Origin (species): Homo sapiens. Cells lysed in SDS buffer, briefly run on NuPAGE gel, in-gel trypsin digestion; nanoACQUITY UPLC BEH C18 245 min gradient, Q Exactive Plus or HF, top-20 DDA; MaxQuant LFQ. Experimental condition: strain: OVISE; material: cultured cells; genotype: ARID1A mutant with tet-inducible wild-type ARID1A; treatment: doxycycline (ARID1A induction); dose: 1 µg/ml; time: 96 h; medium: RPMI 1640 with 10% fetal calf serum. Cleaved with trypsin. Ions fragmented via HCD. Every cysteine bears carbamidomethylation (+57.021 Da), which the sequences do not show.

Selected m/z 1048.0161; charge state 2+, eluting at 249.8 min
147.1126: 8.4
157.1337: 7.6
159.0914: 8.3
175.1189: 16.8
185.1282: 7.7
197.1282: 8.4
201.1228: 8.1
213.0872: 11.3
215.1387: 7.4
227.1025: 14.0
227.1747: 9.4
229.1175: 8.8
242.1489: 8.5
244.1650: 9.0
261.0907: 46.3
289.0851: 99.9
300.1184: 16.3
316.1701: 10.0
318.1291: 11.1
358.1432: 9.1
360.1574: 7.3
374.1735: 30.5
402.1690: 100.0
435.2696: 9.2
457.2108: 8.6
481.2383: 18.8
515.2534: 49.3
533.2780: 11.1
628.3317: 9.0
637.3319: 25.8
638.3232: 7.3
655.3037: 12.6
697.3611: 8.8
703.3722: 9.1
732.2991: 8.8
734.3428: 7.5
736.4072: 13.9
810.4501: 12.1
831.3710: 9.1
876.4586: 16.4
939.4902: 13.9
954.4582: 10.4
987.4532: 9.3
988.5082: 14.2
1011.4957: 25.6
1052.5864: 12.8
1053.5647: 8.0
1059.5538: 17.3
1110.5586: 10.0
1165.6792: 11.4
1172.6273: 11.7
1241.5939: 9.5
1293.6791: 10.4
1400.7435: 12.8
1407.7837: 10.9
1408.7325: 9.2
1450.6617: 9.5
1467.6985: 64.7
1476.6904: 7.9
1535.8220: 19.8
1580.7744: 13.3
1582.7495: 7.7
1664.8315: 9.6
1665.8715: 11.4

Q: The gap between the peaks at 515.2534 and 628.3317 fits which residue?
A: The gap amounts to 113.0783; the matching residue is leucine or isoleucine (L/I) at residue mass 113.0841.

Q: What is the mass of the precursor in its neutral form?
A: Computed: 2094.018 Da. Method: (m/z − 1.00728) × 2.

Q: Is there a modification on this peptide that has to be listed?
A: Yes, this peptide has acetylation on the N-terminus.

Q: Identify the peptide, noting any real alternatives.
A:
- [Acetyl]-DMIILPEMVGSMVGVYNGK	99%

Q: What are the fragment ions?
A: b(3) = 402.1690; b(2) = 289.0851; y(14) = 1467.6985; b(4) = 515.2534; a(2) = 261.0907; a(3) = 374.1735; y(6) = 637.3319; y(10) = 1011.4957; y(4) = 481.2383; PE internal = 227.1025; y(7) = 736.4072; y(15) = 1580.7744; y(9) = 954.4582; y(11) = 1110.5586; y(12) = 1241.5939; y(14)-NH3 = 1450.6617; II internal = 227.1747; PEM internal = 358.1432; b(5) = 628.3317; PEMV internal = 457.2108; y(1) = 147.1126; y(14) 2+ = 734.3428; EMV internal = 360.1574